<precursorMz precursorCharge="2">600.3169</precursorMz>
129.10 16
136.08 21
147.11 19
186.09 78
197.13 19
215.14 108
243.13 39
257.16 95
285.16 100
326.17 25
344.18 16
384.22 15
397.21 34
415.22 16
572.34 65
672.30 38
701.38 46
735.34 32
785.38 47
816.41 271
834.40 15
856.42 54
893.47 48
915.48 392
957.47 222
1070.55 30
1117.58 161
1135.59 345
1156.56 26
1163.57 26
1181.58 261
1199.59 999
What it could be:
#1 GGAVVDEGPTGIK - very strong, 99%
Modifications: none; Calculated monoisotopic mass: 1198.6194 Da; Bond coverage: 6 of 12; Protein: Monocarboxylate transporter 4 (Slc16a3, P57787); Observed mass: 1198.619 Da
Fragment ions: 915.48 = y9, 816.41 = y8, 285.16 = b4, 257.16 = a4, 186.09 = b3, 572.34 = y6, 701.38 = y7, 147.11 = y1, 129.10 = y1-H2O, 384.22 = b5

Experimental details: Organism(s): Mus musculus. Experimental condition: material: CD4+ effector T cells; extract: Strep-Tactin affinity purification of PD-1 complexes. Proteolysis: trypsin. The instrument used was Orbitrap Fusion Lumos. Fragment peaks have been charge-reduced to 1+ wherever their charge could be determined.